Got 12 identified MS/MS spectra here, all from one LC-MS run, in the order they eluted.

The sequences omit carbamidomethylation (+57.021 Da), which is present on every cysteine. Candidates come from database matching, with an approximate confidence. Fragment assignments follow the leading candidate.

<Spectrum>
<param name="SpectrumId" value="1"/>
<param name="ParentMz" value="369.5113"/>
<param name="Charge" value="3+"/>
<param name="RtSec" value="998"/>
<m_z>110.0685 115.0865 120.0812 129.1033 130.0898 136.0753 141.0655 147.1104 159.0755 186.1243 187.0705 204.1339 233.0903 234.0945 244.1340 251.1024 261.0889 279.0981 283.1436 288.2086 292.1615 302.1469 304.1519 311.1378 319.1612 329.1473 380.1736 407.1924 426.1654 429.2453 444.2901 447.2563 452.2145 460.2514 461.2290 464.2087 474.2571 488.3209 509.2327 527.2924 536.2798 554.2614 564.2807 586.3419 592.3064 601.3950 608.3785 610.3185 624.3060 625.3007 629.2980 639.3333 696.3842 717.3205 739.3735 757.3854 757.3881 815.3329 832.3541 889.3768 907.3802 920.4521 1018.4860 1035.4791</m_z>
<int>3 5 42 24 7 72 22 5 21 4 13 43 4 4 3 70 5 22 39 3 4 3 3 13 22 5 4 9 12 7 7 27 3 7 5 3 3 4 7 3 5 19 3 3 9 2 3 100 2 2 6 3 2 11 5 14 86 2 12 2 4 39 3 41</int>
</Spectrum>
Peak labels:
y1 147.1104
y2 204.1339
y3 319.1612
y4 447.2563
y5 610.3185
y6 757.3881
y7 920.4521
y8 1035.4791
b2 187.0705
y1-H2O 129.1033
y2-H2O 186.1243
y4-H2O 429.2453
y5-H2O 592.3064
y6-H2O 739.3735
y7-NH3++ 452.2145
y8-H2O++ 509.2327
a2 159.0755
DY-CO internal 251.1024
DY internal 279.0981
YF-CO internal 283.1436
YF internal 311.1378
YKD internal 407.1924
DYF internal 426.1654
FYKD internal 554.2614
imm(F) 120.0812
imm(Y) 136.0753
Best match: ADYFYKDGK
How sure: near certain, 99%
Could also be: nothing close
Calculated monoisotopic mass: 1105.5080 Da; Precursor mass error: +3.6 ppm; Order taken from the database: none

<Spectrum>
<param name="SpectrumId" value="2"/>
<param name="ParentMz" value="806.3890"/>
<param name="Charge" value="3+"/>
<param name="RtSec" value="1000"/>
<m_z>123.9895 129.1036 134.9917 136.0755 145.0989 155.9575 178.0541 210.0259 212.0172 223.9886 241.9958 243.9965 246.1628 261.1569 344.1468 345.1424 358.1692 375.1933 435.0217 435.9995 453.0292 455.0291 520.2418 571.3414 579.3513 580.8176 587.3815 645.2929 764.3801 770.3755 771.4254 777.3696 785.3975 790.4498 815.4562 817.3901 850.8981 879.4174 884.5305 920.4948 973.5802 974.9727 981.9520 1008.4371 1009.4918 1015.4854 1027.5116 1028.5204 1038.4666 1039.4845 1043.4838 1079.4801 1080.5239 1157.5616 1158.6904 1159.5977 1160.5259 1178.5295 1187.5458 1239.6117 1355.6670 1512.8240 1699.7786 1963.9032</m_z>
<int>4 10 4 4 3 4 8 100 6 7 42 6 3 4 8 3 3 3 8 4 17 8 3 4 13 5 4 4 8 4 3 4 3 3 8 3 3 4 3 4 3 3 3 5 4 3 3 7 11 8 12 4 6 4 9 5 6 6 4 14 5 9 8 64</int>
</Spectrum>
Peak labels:
y3 375.1933
y7 764.3801
y9 1008.4371
y10 1079.4801
y11 1178.5295
b3 344.1468
b7 785.3975
b9 1043.4838
b11 1239.6117
y3-NH3 358.1692
y11-H2O 1160.5259
y19-H2O++ 1028.5204
a9 1015.4854
Best match: VDELKAEEEPVVAEDGGM[Oxidation]KEAR
How sure: very likely, 90%
Could also be: nothing close
Calculated monoisotopic mass: 2416.1428 Da; Precursor mass error: +1.0 ppm; Order taken from the database: V1-E3, L4-E7, P10-V11, E14-D15, G16-K19, E20-R22

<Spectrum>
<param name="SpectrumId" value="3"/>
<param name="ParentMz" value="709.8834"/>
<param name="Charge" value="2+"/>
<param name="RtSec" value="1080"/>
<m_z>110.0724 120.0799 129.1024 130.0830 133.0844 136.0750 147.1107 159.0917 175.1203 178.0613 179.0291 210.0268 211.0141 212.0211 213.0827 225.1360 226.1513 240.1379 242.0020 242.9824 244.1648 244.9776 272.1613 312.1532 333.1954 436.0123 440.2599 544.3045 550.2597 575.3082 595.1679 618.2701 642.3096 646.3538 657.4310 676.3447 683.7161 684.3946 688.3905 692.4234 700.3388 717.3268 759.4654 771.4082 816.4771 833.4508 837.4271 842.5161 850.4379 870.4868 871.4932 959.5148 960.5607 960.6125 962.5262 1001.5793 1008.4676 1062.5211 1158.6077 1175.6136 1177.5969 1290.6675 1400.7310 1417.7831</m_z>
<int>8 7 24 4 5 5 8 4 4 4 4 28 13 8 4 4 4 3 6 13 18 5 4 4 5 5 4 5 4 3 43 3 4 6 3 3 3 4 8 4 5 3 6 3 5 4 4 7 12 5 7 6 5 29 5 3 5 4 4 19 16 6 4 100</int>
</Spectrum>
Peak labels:
y1 147.1107
y2 244.1648
y10 1177.5969
y11 1290.6675
b5 544.3045
b9 1062.5211
b10 1175.6136
y1-H2O 129.1024
imm(F) 120.0799
Best match: KINTSQFENIPK
How sure: very likely, 90%
Could also be: nothing close
Calculated monoisotopic mass: 1417.7565 Da; Precursor mass error: -3.0 ppm; Order taken from the database: N3-S5, Q6-N9

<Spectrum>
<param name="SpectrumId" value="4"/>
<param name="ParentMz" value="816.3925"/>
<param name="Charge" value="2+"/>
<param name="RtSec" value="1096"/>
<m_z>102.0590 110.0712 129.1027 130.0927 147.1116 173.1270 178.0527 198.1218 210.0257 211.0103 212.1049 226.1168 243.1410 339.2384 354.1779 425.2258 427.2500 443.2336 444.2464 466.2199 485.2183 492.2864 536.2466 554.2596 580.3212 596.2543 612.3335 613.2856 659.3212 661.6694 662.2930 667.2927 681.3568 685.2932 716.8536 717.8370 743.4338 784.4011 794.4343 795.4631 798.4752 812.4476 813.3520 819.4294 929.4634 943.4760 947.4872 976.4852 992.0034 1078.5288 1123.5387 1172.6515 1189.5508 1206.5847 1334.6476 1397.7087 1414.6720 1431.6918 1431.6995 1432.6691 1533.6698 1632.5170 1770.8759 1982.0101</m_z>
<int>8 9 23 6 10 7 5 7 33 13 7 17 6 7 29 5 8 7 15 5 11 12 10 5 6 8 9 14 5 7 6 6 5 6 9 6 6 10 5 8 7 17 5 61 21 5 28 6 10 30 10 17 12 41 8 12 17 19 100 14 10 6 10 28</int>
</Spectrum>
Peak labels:
y1 147.1116
y4 492.2864
y7 819.4294
y8 947.4872
y9 1078.5288
y10 1206.5847
y11 1334.6476
y12 1431.6995
b5 554.2596
b6 685.2932
b7 813.3520
y1-H2O 129.1027
y10-NH3 1189.5508
y12-NH3 1414.6720
b5-H2O 536.2466
b6-H2O 667.2927
PQ internal 226.1168
PQQ internal 354.1779
PQQM internal 485.2183
Best match: EAPQQMQPTETLMK
How sure: near certain, 99%
Could also be: nothing close
Calculated monoisotopic mass: 1630.7695 Da; Precursor mass error: +0.6 ppm; Order taken from the database: E1-A2, P8-E10, T11-M13

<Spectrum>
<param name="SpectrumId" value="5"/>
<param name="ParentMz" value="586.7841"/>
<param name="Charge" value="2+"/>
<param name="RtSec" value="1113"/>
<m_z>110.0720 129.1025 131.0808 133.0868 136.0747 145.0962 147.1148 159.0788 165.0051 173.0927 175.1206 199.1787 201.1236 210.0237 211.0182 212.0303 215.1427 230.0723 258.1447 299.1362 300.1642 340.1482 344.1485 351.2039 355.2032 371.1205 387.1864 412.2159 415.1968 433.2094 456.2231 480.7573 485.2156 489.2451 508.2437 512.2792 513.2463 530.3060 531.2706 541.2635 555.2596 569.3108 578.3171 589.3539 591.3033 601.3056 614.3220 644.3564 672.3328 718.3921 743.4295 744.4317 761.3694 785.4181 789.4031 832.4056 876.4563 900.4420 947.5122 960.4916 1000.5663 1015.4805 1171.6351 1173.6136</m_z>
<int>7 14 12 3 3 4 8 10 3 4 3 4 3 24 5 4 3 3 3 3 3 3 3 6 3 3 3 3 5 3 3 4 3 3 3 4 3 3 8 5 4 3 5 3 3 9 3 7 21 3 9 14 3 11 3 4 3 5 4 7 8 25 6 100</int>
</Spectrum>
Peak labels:
y1 147.1148
y3 351.2039
y5 601.3056
y6 672.3328
y7 785.4181
y8 900.4420
b2 159.0788
y1-H2O 129.1025
b4-NH3 371.1205
a2 131.0808
imm(Y) 136.0747
Best match: SANDIASYGFK
How sure: near certain, 99%
Could also be: nothing close
Calculated monoisotopic mass: 1171.5510 Da; Precursor mass error: +2.3 ppm; Order taken from the database: S1-A2, S7-Y8, G9-F10

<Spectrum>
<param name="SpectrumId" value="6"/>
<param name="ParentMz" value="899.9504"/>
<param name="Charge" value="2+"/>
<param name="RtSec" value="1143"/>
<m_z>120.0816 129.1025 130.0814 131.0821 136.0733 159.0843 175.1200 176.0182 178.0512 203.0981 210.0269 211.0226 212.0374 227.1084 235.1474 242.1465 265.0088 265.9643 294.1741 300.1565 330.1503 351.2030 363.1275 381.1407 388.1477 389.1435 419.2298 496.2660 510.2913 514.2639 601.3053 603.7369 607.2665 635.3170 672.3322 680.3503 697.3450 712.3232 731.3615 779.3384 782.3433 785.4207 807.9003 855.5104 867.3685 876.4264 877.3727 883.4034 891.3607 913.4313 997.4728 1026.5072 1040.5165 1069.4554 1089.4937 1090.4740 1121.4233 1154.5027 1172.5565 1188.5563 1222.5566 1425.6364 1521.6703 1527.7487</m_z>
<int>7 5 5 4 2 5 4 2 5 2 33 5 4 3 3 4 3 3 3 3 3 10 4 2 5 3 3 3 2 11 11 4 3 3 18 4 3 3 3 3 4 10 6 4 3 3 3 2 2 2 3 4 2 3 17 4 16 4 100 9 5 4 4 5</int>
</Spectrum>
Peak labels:
y1 175.1200
y9 1089.4937
y10 1188.5563
y13 1527.7487
y14++ 807.9003
b4-H2O 351.2030
imm(Y) 136.0733
Best match: ALSPEIVGEEHYEVAR
How sure: very likely, 90%
Could also be: nothing close
Calculated monoisotopic mass: 1797.8897 Da; Precursor mass error: -1.9 ppm; Organism: Bacillus thuringiensis; Order taken from the database: A1-L2, P4-I6, G8-A15

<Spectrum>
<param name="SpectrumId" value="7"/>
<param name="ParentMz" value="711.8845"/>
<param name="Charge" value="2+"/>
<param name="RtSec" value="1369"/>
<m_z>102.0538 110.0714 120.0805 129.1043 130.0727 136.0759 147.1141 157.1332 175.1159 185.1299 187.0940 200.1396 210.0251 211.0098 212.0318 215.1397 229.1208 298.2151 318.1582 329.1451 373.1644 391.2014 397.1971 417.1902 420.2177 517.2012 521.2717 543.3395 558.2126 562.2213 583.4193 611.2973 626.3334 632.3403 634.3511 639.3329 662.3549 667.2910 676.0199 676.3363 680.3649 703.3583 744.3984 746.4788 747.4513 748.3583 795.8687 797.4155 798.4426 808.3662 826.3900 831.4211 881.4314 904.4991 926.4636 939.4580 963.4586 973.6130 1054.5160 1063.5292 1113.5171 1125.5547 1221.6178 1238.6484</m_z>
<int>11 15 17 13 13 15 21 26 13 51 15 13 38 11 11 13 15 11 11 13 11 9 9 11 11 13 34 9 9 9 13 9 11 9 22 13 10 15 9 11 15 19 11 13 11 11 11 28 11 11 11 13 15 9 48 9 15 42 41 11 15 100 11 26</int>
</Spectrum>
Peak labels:
y1 147.1141
y3 420.2177
y4 521.2717
y5 634.3511
y6 797.4155
y7 926.4636
y8 1054.5160
y9 1125.5547
y10 1238.6484
b2 185.1299
b3 298.2151
y10-NH3 1221.6178
a2 157.1332
prec-NH3++ 703.3583
IT internal 215.1397
AQE internal 329.1451
imm(E) 102.0538
imm(Y) 136.0759
Best match: AIIAQEYITSWK
How sure: near certain, 99%
Could also be: nothing close
Calculated monoisotopic mass: 1421.7555 Da; Precursor mass error: -0.7 ppm; Order taken from the database: A1-I2, S10-W11

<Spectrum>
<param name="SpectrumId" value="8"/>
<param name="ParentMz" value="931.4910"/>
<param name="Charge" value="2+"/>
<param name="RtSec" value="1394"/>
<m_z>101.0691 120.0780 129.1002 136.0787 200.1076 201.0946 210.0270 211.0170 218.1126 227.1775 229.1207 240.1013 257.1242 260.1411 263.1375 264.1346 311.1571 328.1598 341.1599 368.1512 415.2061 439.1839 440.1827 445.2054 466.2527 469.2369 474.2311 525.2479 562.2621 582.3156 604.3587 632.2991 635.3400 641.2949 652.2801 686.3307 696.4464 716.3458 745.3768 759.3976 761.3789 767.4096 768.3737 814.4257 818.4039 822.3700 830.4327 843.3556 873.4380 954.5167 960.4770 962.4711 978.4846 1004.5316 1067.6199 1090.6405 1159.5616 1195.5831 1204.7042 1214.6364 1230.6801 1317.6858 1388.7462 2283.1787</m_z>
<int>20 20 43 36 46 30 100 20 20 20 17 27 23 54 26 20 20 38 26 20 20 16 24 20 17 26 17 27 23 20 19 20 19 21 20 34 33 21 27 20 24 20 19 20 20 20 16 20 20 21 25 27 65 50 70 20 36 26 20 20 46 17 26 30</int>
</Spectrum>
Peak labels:
y2 218.1126
y4 474.2311
y6 632.2991
y14++ 818.4039
b2 227.1775
b6 696.4464
b9 1067.6199
b10 1230.6801
b12 1388.7462
y3-H2O 328.1598
b14-NH3++ 814.4257
Best match: IIMKPLEELYSAQQQA
How sure: very likely, 90%
Could also be: nothing close
Calculated monoisotopic mass: 1860.9655 Da; Precursor mass error: +1.0 ppm; Organism: Bacillus thuringiensis; Order taken from the database: M3-L6, E7-L9, S11-A12, Q15-A16

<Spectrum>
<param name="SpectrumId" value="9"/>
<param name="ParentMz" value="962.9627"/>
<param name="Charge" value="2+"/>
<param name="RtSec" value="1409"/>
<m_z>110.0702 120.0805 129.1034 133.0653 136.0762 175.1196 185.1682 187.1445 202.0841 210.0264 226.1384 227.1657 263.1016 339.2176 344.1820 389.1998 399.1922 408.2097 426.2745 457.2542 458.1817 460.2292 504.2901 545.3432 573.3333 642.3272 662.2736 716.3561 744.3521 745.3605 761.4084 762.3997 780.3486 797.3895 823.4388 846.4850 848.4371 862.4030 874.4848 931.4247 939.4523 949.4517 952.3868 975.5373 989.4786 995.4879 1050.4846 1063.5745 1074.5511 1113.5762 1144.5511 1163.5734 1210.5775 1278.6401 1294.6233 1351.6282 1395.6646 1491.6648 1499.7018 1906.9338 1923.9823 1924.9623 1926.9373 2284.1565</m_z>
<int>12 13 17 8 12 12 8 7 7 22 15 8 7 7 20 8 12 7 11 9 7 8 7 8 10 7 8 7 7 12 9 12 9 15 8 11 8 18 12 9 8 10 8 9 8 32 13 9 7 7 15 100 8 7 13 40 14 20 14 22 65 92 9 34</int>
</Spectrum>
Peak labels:
y6 797.3895
y8 995.4879
y10 1163.5734
y11 1294.6233
y12 1395.6646
b3 344.1820
y1-H2O 129.1034
y6-NH3 780.3486
b6-H2O 744.3521
b13-H2O 1499.7018
a2 187.1445
imm(F) 120.0805
imm(Y) 136.0762
Best match: TLEWTMPAPTPEYNFK
How sure: very likely, 90%
Could also be: nothing close
Calculated monoisotopic mass: 1923.9077 Da; Precursor mass error: +1.6 ppm; Order taken from the database: T1-E3, P7-A8, P9-T10, P11-K16

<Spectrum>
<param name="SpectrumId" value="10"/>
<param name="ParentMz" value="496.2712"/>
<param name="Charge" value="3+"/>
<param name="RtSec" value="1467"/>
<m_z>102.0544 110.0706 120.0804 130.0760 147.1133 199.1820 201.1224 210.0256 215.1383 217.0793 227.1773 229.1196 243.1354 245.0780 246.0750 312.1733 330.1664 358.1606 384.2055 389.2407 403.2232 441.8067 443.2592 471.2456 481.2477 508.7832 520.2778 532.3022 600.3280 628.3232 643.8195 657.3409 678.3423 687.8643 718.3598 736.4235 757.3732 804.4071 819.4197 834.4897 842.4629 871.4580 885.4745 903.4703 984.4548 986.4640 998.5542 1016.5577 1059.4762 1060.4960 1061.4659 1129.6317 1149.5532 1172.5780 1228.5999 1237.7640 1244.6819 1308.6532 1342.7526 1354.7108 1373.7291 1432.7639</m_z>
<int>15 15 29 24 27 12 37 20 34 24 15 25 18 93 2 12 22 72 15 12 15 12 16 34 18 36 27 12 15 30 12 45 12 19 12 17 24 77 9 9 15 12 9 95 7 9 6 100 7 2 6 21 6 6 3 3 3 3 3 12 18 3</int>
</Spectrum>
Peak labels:
y1 147.1133
y3 389.2407
y4 520.2778
y5 657.3409
y6 804.4071
y7 903.4703
y8 1016.5577
y8++ 508.7832
y9 1129.6317
y11 1373.7291
b2 229.1196
b3 358.1606
b4 471.2456
y7-H2O 885.4745
y8-H2O 998.5542
y11-H2O++ 678.3423
a2 201.1224
a3 330.1664
II-CO internal 199.1820
EI-CO internal 215.1383
II internal 227.1773
EI internal 243.1354
DE internal 245.0780
VFH internal 384.2055
imm(E) 102.0544
imm(H) 110.0706
imm(F) 120.0804
Best match: IDEIIVFHMLEK
How sure: near certain, 99%
Could also be: nothing close
Calculated monoisotopic mass: 1485.7901 Da; Precursor mass error: +1.1 ppm; Order taken from the database: L10-E11

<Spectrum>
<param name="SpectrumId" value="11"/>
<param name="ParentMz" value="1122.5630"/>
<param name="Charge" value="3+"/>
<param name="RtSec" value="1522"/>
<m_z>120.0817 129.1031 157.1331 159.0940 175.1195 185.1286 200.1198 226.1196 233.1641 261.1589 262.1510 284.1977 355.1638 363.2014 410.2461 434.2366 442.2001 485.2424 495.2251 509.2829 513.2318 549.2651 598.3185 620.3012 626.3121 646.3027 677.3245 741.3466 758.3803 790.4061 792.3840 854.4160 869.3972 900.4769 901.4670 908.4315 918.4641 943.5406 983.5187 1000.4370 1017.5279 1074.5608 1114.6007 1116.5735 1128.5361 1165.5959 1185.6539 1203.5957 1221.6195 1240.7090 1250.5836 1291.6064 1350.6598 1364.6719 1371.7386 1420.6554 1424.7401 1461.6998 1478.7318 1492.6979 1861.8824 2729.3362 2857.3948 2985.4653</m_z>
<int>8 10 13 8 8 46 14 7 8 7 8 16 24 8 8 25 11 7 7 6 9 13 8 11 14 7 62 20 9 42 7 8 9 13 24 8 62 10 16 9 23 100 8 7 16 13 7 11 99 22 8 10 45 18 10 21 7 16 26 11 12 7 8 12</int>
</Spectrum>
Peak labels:
y1 175.1195
y2 262.1510
y3 363.2014
y4 434.2366
y5 549.2651
y6 620.3012
y7 677.3245
y8 790.4061
y9 918.4641
y10 1017.5279
y11 1074.5608
y12 1221.6195
y13 1350.6598
y14 1478.7318
y25++ 1364.6719
y26 2857.3948
y28 2985.4653
b2 185.1286
b3 284.1977
y12-H2O 1203.5957
y14-NH3 1461.6998
y26-NH3++ 1420.6554
b26-NH3 2729.3362
a2 157.1331
prec-H2O+++ 1116.5735
PGA internal 226.1196
PGAE internal 355.1638
PGAESA internal 513.2318
imm(F) 120.0817
Best match: LAVPGAESALDQMKYEIAQEFGVQLGADATSR
How sure: near certain, 99%
Could also be: nothing close
Calculated monoisotopic mass: 3364.6609 Da; Precursor mass error: +1.9 ppm; Order taken from the database: L1-A2, G5-A6, S8-A18

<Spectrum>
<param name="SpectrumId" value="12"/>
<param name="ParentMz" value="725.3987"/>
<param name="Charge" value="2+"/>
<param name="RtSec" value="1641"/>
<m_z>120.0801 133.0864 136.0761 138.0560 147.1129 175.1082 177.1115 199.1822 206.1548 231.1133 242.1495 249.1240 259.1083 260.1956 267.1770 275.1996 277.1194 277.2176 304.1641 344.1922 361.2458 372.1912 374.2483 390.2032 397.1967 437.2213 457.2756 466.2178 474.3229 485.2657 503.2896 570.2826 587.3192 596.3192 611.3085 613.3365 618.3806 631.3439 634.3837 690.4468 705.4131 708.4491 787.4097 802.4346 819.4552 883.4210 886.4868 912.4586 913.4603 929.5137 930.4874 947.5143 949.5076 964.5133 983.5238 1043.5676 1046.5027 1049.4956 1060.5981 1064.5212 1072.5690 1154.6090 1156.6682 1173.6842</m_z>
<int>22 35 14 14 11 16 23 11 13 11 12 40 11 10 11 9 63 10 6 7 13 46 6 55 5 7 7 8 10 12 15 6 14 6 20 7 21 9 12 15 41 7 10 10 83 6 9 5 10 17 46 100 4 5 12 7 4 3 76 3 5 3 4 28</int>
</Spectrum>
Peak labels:
y1 147.1129
y2 260.1956
y3 361.2458
y4 474.3229
y6 618.3806
y7 705.4131
y8 819.4552
y9 947.5143
y10 1060.5981
y11 1173.6842
b2 277.1194
b3 390.2032
b4 503.2896
b5 631.3439
y8-NH3 802.4346
y9-H2O 929.5137
y9-NH3 930.4874
y10-NH3 1043.5676
y11-NH3 1156.6682
b2-H2O 259.1083
b3-H2O 372.1912
b5-H2O 613.3365
a2 249.1240
LQ internal 242.1495
imm(F) 120.0801
Best match: EFLLQNSGSLTIK
How sure: near certain, 99%
Could also be: nothing close
Calculated monoisotopic mass: 1448.7875 Da; Precursor mass error: -3.2 ppm; Order taken from the database: E1-F2, G8-S9

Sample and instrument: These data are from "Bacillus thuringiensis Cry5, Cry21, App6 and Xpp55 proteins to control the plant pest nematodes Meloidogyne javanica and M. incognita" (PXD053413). Sample from Bacillus thuringiensis. The study tested the toxicity of Bacillus thuringiensis crystal proteins (Cry5, Cry21, App6, Xpp55) against the root-knot nematodes Meloidogyne javanica and M. incognita, in vitro and in planta with wild Bt strains. A single proteomic run was acquired, probably to identify the crystal proteins of a Bt strain. Protein (10 µg) reduced with DTT, alkylated with iodoacetamide, trypsin digested; nanoLC on C18 (7–40% acetonitrile, 20 min) with data-dependent acquisition on a TripleTOF 6600plus. Proteins were proteolysed with trypsin. Analysis was carried out on TripleTOF 6600.